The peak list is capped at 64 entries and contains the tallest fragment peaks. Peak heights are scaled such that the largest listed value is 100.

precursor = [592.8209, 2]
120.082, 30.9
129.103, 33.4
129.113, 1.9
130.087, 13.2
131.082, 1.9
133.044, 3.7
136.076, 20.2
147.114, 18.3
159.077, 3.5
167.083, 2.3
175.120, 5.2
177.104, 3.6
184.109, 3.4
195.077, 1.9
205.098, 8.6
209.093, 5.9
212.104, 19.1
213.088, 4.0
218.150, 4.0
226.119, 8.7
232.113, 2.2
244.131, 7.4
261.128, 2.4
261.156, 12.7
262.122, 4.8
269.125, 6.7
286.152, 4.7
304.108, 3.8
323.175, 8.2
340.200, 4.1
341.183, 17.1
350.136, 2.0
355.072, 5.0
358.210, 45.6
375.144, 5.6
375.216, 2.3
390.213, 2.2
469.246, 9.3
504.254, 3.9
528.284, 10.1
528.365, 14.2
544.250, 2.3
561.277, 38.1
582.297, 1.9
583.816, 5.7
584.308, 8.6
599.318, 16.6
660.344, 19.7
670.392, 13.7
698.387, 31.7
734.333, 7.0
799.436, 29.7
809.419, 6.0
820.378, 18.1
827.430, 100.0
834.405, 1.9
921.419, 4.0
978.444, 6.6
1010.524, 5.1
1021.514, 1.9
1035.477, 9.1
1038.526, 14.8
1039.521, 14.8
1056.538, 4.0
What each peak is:
ion	m/z
y1-18	129.103
Imm-R	129.113
y1-17	130.087
y1	147.114
int. PN-28	184.109
int. PN	212.104
y2-17	244.131
y2	261.156
b2-17	269.125
b2	286.152
y3-18	340.200
y3-17	341.183
y3	358.210
y4-18	469.246
b4	528.284
b5-17	582.297
parent-18^2	583.816
parent-17^2	584.308
b5	599.318
a6	670.392
b6	698.387
a7	799.436
b7-18	809.419
b7	827.430
b9	1038.526
b9+i	1039.521
Top candidate: ERIEAVEPNK 0.98
Molecular formula: C50H85N15O18
Monoisotopic mass: 1183.6197 Da
Intensity explained: 62%
Protein match: MLP-like protein 28 (MLP28, Q9SSK9)
Protein positions: 252-261
Species: Arabidopsis thaliana
Neutral mass: 1183.627 Da
Order not fixed by the main ion series: E1-R2, I3-E4

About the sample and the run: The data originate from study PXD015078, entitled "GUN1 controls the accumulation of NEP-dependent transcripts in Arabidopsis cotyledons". Sample from Arabidopsis thaliana. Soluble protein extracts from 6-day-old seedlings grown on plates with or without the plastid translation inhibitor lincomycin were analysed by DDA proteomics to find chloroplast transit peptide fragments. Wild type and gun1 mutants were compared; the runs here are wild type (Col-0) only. Recorded for this sample: strain: Col-0; genotype: wild type; material: seedlings (cotyledons); treatment: lincomycin; time: 6 days after sowing; extract: soluble protein fraction. Digested with trypsin. These spectra were measured on Q Exactive.